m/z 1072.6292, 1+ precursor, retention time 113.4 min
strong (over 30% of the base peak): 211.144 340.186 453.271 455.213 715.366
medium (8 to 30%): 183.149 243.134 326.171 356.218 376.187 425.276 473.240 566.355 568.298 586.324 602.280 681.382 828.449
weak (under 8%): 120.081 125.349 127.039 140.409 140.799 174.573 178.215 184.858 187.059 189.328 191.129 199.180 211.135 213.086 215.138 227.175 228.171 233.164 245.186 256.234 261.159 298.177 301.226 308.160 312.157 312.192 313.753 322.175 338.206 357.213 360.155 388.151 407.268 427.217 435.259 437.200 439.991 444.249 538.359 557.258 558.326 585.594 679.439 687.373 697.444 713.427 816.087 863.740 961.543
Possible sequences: {"IFDPLEIIL": "high, 99%"}
Calculated monoisotopic mass: 1071.6216 Da | Share of listed intensity explained: 22% | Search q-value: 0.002 | From protein: Bromodomain-containing protein 1 (BRD1, O95696) | Organism: Homo sapiens
Peak annotations: 120.081 -> imm. F; 227.175 -> y2-H2O; 233.164 -> a2; 245.186 -> y2; 261.159 -> b2; 376.187 -> b3; 473.240 -> b4; 558.326 -> a5; 586.324 -> b5; 679.439 -> y6-H2O; 687.373 -> a6; 697.444 -> y6; 715.366 -> b6; 828.449 -> b7

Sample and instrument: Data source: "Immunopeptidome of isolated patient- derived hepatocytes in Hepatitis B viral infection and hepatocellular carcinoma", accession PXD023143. organism=Homo sapiens. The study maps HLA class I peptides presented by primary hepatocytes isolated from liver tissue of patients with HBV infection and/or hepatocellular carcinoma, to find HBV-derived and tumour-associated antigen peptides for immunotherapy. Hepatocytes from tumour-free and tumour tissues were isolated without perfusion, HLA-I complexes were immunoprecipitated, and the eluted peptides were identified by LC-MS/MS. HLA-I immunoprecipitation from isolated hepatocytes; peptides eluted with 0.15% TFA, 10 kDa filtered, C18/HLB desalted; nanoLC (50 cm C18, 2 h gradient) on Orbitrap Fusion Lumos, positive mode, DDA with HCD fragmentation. Sample conditions: extract: HLA-I bound peptides (immunoprecipitation). The workflow contained no protease digestion step. Note that the data were acquired on Orbitrap Fusion Lumos with HCD fragmentation.